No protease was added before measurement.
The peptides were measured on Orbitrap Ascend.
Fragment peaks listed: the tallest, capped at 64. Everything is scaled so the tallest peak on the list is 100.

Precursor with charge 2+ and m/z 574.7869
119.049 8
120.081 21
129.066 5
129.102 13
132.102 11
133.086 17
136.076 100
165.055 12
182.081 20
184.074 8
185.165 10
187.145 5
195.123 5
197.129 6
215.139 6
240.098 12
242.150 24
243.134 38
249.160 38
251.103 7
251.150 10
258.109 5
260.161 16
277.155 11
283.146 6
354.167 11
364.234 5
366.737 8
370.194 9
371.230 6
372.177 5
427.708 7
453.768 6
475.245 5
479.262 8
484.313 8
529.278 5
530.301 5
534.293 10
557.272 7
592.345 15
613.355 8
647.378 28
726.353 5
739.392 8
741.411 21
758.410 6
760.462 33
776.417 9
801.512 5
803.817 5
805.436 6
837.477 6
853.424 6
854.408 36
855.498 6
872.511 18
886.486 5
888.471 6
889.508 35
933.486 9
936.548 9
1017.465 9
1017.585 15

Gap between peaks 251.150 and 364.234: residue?
With a residue mass of 113.084, leucine or isoleucine (L/I) matches the gap of 113.084.

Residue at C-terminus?
L/I, that is, leucine or isoleucine.

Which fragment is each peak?
136.076 [immonium Y], 854.408 [b7], 592.345 [b5], 132.102 [y1], 251.150 [b2], 1017.465 [b8], 370.194 [b6++], 479.262 [b4], 427.708 [b7++], 364.234 [b3]

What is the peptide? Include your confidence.
IHIDIM[+15.9949]DYI
How sure: confident
Probable co-eluting peptide: YLKEILEQL [z=2] - 260.161 [y2], 277.155 [b2], 534.293 [b4], 647.378 [b5], 760.462 [b6], 872.511 [y7], 889.508 [b7]